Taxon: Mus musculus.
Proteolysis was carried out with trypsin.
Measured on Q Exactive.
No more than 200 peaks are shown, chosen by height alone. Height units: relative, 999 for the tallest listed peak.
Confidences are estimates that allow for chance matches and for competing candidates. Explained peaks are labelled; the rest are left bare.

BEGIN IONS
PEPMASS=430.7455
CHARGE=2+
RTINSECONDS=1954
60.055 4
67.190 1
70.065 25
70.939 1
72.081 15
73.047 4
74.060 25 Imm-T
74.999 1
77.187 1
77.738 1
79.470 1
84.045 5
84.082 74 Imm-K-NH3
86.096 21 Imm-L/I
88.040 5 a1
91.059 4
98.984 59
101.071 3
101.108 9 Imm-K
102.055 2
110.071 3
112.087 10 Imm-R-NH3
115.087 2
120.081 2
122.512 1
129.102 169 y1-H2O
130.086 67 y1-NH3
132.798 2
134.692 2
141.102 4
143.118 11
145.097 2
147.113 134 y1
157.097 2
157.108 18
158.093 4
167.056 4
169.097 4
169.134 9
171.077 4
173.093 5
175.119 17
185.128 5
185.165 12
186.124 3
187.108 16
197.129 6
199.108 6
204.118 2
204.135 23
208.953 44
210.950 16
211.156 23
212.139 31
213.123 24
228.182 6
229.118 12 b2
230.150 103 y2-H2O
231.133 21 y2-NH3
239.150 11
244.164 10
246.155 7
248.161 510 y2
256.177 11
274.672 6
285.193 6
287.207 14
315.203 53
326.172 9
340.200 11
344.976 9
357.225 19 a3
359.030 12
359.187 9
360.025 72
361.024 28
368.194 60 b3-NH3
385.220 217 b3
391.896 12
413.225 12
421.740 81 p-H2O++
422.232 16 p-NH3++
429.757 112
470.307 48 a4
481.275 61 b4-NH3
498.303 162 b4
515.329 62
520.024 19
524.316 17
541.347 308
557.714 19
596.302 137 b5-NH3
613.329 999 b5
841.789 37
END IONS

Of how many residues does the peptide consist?
The peptide is 7 residues long.

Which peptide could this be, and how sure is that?
  DLRIDTK (95%)

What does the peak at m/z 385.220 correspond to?
For m/z 385.220, the assignment is b3: the first 3 residues (DLR), charge 1+.

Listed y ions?
y1 and y2.